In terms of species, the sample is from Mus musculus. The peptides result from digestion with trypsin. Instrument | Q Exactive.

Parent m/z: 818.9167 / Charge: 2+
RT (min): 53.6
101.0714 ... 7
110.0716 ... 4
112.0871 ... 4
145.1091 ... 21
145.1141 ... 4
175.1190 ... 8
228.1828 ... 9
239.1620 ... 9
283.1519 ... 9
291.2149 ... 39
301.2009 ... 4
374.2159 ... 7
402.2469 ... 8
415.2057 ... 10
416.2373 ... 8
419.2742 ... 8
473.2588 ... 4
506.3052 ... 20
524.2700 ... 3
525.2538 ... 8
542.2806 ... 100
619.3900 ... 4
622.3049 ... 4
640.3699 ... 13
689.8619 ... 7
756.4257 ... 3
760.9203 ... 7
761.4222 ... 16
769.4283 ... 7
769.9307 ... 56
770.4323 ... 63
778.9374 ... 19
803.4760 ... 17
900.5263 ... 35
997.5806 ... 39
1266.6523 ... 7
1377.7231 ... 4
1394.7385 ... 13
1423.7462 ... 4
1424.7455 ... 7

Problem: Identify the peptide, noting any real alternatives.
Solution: [+144.1021]-DRGS[+79.9663]PPPSLSQK[+144.1021] (confident)

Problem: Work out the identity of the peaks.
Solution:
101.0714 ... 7 imm Q
110.0716 ... 4 ?
112.0871 ... 4 imm R-NH3
145.1091 ... 21 tag ion
145.1141 ... 4 ?
175.1190 ... 8 ?
228.1828 ... 9 ?
239.1620 ... 9 ?
283.1519 ... 9 ?
291.2149 ... 39 y1
301.2009 ... 4 ?
374.2159 ... 7 ?
402.2469 ... 8 ?
415.2057 ... 10 ?
416.2373 ... 8 b2
419.2742 ... 8 y2
473.2588 ... 4 b3
506.3052 ... 20 y3
524.2700 ... 3 ?
525.2538 ... 8 ?
542.2806 ... 100 b4-H3PO4
619.3900 ... 4 y4
622.3049 ... 4 ?
640.3699 ... 13 y11-H3PO4 2+
689.8619 ... 7 ?
756.4257 ... 3 ?
760.9203 ... 7 ?
761.4222 ... 16 ?
769.4283 ... 7 ?
769.9307 ... 56 prec-H3PO4 2+
770.4323 ... 63 prec-H3PO4 2+ isotope
778.9374 ... 19 ?
803.4760 ... 17 y6
900.5263 ... 35 y7
997.5806 ... 39 y8
1266.6523 ... 7 ?
1377.7231 ... 4 ?
1394.7385 ... 13 ?
1423.7462 ... 4 ?
1424.7455 ... 7 ?

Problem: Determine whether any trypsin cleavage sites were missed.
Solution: 1 left uncut: after R2.

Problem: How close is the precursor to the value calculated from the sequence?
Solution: Theory gives m/z 818.9185; the error is then -2.2 ppm.